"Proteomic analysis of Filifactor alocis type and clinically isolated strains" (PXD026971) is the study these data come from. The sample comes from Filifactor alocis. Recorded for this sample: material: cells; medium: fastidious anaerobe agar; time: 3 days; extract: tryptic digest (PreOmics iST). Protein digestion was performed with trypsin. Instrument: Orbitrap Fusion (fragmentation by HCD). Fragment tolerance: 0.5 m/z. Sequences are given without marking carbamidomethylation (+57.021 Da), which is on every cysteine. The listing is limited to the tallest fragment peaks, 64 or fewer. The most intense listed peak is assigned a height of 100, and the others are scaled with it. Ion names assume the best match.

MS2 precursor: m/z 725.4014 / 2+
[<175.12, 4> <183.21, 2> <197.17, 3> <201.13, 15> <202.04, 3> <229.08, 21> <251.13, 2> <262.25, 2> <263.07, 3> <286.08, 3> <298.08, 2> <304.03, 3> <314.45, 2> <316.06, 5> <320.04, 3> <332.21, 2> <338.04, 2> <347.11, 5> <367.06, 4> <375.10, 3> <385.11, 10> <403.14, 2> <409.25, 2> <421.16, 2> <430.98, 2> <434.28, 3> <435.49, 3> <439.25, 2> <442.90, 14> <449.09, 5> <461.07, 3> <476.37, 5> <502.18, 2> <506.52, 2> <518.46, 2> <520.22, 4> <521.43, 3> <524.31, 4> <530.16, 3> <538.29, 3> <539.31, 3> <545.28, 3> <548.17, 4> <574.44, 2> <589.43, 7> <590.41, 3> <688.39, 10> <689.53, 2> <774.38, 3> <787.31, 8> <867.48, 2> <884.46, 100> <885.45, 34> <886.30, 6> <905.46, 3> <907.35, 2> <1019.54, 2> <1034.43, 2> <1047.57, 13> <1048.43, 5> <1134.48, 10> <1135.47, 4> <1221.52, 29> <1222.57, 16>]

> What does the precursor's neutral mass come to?
Applying (m/z − 1.00728) × 2 yields 1448.788 Da.

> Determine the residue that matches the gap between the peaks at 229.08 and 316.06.
The gap equals 86.98 and corresponds to serine (S), which has a residue mass of 87.03.

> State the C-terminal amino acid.
R, that is, arginine.

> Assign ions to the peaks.
  175.12 y1
  201.13 a2
  229.08 b2
  262.25 y2
  298.08 b3-H2O
  316.06 b3
  385.11 b4-H2O
  403.14 b4
  442.90 y8^2+
  476.37 y4
  524.31 y9^2+
  538.29 a5
  548.17 b5-H2O
  589.43 y5
  590.41 y5 13C
  688.39 y6
  689.53 y6 13C
  787.31 y7
  867.48 y8-NH3
  884.46 y8
  885.45 y8 13C
  1047.57 y9
  1048.43 y9 13C
  1134.48 y10
  1135.47 y10 13C
  1221.52 y11
  1222.57 y11 13C

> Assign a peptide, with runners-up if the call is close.
VESSYPVVLTISR (prob. 0.99)